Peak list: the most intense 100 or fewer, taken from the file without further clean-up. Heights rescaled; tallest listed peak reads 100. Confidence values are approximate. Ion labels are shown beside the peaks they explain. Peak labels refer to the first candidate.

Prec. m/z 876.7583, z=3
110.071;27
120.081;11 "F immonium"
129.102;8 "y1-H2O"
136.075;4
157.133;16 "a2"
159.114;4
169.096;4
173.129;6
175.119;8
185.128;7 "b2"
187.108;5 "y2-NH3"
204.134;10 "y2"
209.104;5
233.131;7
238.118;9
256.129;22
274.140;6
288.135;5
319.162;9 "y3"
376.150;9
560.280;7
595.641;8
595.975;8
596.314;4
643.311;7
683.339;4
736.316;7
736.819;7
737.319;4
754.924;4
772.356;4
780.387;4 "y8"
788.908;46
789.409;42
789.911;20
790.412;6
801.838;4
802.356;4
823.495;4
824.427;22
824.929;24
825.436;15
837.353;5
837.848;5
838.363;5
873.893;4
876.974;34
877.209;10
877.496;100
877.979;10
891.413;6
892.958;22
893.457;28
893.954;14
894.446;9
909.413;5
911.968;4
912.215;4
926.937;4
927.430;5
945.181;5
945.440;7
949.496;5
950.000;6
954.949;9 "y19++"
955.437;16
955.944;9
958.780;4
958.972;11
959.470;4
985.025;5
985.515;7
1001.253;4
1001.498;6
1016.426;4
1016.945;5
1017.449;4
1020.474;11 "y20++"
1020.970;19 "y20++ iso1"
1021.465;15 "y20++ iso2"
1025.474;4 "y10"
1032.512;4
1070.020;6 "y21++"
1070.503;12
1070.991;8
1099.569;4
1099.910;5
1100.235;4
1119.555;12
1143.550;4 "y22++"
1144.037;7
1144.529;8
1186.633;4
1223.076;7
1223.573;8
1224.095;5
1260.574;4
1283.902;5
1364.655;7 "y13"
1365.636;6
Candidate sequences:
#1 ALGTFVMGAGLMDPNKMNSSSSLN[Deamidated]GK, probability 0.90
Chemical formula: C110H182N30O38S3; Bonds covered: 10 of 25; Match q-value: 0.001; Protein: Verru_Chthon cassette protein A (Amuc_0172, B2ULX2); Protein's organism: Akkermansia muciniphila; Precursor neutral mass: 2627.253 Da

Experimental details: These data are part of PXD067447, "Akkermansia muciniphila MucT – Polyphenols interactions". Species sampled: Akkermansia muciniphila ATCC BAA-835. Conditions of this sample: strain: MucT (ATCC BAA-835); material: cells; medium: basal medium; treatment: vehicle control; time: 12 h. The sample was digested using trypsin. Acquired on Orbitrap Exploris 480 with HCD.